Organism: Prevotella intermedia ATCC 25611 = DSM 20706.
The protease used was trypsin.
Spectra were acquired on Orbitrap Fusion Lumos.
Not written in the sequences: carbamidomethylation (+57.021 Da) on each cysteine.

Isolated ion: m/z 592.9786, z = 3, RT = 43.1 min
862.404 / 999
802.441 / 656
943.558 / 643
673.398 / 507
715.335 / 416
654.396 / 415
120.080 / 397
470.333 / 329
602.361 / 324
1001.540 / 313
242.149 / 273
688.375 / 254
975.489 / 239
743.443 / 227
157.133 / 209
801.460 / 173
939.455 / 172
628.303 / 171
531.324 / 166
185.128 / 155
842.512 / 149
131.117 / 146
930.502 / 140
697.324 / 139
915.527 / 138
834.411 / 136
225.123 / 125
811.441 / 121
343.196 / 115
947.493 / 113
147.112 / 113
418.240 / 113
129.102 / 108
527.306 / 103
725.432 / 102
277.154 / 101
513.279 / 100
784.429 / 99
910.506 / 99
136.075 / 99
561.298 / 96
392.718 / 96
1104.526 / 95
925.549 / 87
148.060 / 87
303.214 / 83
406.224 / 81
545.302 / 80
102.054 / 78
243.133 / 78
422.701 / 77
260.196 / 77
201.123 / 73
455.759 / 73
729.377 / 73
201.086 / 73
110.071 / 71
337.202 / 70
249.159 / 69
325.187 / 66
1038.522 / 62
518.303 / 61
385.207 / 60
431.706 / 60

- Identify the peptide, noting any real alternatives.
  1. RENIDSFIEAALDRK, probability 99%

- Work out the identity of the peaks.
  y1 147.112, y2 303.214, y3 418.240, y4 531.324, y5 602.361, y6 673.398, y6^2 337.202, y7 802.441, y8 915.527, b4 513.279, b5 628.303, b6 715.335, b7 862.404, b7^2 431.706, b8 975.489, b9 1104.526, y1-H2O 129.102, y7-H2O 784.429, y7-H2O^2 392.718, b6-H2O 697.324, b7-H2O^2 422.701, a7 834.411, a8 947.493, internal-AL-CO 157.133, internal-AL 185.128, internal-EA 201.086, internal-IE-H2O 225.123, internal-IE 243.133, internal-IEAA 385.207, E immonium 102.054, F immonium 120.080

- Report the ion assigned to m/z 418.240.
  The ion at m/z 418.240 is y3, corresponding to the last 3 residues (DRK), charge 1+.

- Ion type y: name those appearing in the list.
  y1, y2, y3, y4, y5, y6, y7 and y8.